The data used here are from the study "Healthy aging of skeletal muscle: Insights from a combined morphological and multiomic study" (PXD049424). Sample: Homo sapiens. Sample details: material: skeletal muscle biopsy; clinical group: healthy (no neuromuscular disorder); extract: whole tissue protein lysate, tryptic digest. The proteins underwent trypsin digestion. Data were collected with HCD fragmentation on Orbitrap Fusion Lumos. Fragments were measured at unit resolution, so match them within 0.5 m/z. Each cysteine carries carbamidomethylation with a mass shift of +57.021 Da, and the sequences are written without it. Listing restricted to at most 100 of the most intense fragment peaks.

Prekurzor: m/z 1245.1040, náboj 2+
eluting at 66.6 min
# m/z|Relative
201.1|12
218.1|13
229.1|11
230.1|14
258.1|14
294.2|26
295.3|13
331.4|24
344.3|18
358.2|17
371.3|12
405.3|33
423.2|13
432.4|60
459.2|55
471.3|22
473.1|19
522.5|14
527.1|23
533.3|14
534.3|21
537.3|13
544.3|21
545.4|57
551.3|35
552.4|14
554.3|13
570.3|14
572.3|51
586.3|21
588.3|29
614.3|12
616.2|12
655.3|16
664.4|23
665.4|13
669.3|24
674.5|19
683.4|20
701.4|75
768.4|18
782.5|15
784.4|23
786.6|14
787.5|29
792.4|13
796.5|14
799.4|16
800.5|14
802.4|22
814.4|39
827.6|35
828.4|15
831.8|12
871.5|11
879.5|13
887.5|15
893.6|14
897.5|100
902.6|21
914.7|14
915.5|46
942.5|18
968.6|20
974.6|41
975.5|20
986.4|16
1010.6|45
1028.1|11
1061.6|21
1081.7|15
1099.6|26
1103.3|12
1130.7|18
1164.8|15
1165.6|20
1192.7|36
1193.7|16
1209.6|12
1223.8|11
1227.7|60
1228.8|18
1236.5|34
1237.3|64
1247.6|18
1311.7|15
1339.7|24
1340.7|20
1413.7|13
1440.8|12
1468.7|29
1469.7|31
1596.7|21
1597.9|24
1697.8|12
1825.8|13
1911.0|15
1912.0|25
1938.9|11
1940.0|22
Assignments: 294.2 (y2 +FK); 423.2 (y3 +E); 551.3 (y4 +Q); 664.4 (y5 +I); 792.4 (y6 +Q); 893.6 (y7 +T); 1103.3 (y19(2+)); 614.3 (b7); 827.6 (b9 +NV); 974.6 (b10 +F); 1061.6 (b11 +S); 1192.7 (b12 +M); 1339.7 (b13 +F); 1468.7 (b14 +E); 1596.7 (b15 +Q); 1697.8 (b16 +T); 1825.8 (b17 +Q); 1938.9 (b18 +I); 405.3 (y3-18); 534.3 (y4-17); 586.3 (a7); 799.4 (a9); 1311.7 (a13); 1440.8 (a14); 1911.0 (a18); 1236.5 (precursor-18(2+)); 552.4 (y4 13C); 665.4 (y5 13C); 828.4 (b9 13C); 975.5 (b10 13C); 1193.7 (b12 13C); 1340.7 (b13 13C); 1469.7 (b14 13C); 1597.9 (b15 13C)
First choice: RAGGANSNVFSMFEQTQIQEFK (99%)
PTMs: none; Formula: C108H165N31O35S; Monoisotopic mass: 2488.1805 Da; Precursor mass error: +5.2 ppm; Bonds covered: 14 of 21; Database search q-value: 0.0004; From protein: Myosin regulatory light chain 2, ventricular/cardiac muscle isoform (MYL2, P10916); Location: 9-30; Organism: Homo sapiens; Neutral mass: 2488.193 Da; Order not shown by the fragments: R1-G3, G4-S7, N8-V9, F21-K22